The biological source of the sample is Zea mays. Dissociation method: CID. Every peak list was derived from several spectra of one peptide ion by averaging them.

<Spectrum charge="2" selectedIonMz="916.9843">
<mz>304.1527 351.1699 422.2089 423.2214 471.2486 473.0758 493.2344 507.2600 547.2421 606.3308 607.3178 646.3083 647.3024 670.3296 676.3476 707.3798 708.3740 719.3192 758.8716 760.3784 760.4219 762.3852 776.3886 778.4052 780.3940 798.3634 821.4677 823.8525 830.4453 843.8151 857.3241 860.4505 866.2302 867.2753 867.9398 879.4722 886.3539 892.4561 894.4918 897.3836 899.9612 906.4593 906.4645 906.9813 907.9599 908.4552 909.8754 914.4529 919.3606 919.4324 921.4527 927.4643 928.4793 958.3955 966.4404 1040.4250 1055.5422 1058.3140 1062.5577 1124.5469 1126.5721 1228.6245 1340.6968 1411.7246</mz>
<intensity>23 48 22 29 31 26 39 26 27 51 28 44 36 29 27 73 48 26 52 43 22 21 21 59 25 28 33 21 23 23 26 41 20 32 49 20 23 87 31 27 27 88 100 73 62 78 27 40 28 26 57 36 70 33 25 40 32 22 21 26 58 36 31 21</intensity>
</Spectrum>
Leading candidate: VHNAALTAQPALVQN(deam)ER
Estimated confidence: leaning
Other candidates: VHNAALTAQPALVQ(deam)NER [doubtful]
Positional isomers that this scan does not fully resolve.
Fragment ions for the first candidate:
ion	m/z
y2	304.15
b3	351.17
b4	422.21
b5	493.23
y4	547.24
b6	606.33
y5	646.31
y5 isotope	647.30
b7	707.38
b7 isotope	708.37
b8-H2O	760.42
b8	778.41
y7	830.45
b9	906.46
precursor-H2O++	907.96
precursor-NH3++	908.46
y8	927.46
y9	1055.54
y10	1126.57
y12	1340.70
y13	1411.72